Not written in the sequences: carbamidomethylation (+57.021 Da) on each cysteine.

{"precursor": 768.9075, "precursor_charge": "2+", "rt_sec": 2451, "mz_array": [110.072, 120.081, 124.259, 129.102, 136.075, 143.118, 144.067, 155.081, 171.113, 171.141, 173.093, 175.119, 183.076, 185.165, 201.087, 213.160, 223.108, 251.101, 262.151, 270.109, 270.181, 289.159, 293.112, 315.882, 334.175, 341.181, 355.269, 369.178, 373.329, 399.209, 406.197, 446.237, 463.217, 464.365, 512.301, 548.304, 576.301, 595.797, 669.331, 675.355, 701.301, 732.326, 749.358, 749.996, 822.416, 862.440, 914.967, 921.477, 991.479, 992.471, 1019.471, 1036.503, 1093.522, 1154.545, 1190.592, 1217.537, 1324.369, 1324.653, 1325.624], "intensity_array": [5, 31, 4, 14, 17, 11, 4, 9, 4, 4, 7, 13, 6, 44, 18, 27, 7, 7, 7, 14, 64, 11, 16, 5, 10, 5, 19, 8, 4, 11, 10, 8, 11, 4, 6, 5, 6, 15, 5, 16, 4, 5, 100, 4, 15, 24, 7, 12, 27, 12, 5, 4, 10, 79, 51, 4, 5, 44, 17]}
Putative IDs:
1. VIGIYEIPAYENR 99%
Elemental formula: C71H109N17O21
Share of listed intensity explained: 56%
Species: Pseudoramibacter alactolyticus
Precursor neutral mass: 1535.800 Da
Order not shown by the fragments: V1-I2, P8-E11
Peak labels:
- 136.075: immonium Y
- 143.118: internal IG-CO
- 171.113: internal IG
- 175.119: y1+
- 185.165: a2+
- 213.160: b2+
- 270.181: b3+
- 289.159: y2+
- 293.112: internal YE
- 334.175: internal GIY
- 406.197: internal IYE
- 463.217: internal GIYE
- 732.326: y6-NH3+
- 749.358: y6+
- 862.440: y7+
- 991.479: y8+
- 1154.545: y9+
- 1324.653: y11+

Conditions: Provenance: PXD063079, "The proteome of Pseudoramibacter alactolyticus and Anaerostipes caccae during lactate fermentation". Species in the dataset: Anaerostipes caccae and Pseudoramibacter alactolyticus. Experimental condition: material: cells; time: mid-exponential phase. The proteins underwent trypsin digestion. The instrument was Q Exactive, and the fragmentation method was HCD.